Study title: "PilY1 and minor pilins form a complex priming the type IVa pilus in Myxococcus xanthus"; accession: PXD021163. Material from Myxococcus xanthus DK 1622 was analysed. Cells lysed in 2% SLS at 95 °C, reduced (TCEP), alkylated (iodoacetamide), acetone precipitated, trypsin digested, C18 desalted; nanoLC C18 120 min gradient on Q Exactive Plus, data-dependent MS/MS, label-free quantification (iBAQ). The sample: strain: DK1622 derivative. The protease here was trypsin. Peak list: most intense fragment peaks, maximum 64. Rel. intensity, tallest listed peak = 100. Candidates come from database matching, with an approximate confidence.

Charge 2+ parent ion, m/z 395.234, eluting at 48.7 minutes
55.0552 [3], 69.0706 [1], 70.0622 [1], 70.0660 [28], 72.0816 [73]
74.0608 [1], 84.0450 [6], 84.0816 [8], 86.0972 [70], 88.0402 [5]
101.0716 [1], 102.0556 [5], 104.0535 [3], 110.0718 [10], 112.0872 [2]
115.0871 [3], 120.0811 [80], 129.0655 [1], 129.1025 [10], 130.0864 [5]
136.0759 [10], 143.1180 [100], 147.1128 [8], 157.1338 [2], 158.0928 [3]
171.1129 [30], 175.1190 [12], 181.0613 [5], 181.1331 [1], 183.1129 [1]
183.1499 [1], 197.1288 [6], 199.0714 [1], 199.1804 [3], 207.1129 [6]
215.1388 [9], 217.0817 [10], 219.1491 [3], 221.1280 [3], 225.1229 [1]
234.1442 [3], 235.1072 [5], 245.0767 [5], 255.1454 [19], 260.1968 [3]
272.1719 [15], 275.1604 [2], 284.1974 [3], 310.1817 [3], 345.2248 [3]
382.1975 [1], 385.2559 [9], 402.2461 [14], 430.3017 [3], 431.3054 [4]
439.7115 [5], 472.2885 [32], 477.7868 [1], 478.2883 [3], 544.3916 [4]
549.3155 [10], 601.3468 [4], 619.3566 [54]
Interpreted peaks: y1 +R (175.12), y2 +P (272.17), y3 +I (385.26), y4 +S (472.29), y5 +F (619.36), y5 2+ (310.18), b2 +AV (171.11), y1-NH3 (158.09), y2-NH3 (255.15), y5-H2O (601.35), a2 (143.12), FS-CO internal (207.11), FS internal (235.11), imm(P) (70.07), imm(V) (72.08), imm(L/I) (86.10), imm(R-NH3) (112.09), imm(F) (120.08)
Proposed sequence: AVFSIPR
Estimated probability: 99%
Elemental formula: C37H60N10O9
Share of listed intensity explained: 74%
Bonds covered: 5 of 6
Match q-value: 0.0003
Organism: Myxococcus xanthus